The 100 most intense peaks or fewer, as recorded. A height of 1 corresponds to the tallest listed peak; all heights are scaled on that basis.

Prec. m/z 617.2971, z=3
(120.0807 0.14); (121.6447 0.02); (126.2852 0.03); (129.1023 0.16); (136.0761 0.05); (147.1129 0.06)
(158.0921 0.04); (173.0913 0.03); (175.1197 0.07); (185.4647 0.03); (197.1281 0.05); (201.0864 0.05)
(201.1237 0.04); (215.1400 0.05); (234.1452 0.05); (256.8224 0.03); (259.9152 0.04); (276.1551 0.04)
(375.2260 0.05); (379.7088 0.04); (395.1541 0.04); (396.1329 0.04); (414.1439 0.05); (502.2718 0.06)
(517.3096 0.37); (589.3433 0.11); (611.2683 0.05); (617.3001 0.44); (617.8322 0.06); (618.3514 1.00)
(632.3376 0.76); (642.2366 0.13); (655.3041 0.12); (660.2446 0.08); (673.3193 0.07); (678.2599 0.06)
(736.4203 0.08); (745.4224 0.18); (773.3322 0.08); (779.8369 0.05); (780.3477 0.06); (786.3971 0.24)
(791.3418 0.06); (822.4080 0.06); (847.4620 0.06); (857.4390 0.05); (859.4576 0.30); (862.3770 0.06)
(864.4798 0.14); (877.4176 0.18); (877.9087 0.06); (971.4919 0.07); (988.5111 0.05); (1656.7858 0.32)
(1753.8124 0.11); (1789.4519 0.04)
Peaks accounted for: y1 175.1197, y4 517.3096, y5 632.3376, y6 745.4224, y7 859.4576, y8 988.5111, b3 414.1439, b5 678.2599, b6 791.3418, b7 862.3770, y1-NH3 158.0921, y8-NH3 971.4919, b3-H2O 396.1329, b5-H2O 660.2446, b6-H2O 773.3322, p³⁺ 617.3001, int AE-CO 173.0913, int TL-H2O 197.1281, int AE 201.0864, int TL 215.1400, immonium Y 136.0761
Peptide matches: {"EHM[Oxidation]YTLAENLDTQLR": "99%"}
Chemical formula: C78H124N22O28S
Theoretical neutral mass: 1848.8676 Da
Precursor mass error: +1.0 ppm
Intensity explained: 43%
Bond coverage: 9 of 14
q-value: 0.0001
Stretches of unproven order: E1-M3, Y4-T5, T12-L14

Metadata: The study's record names Spodoptera frugiperda and Trichoplusia ni. Proteolysis: trypsin. The software merged each recognised isotope cluster into one peak at charge 1.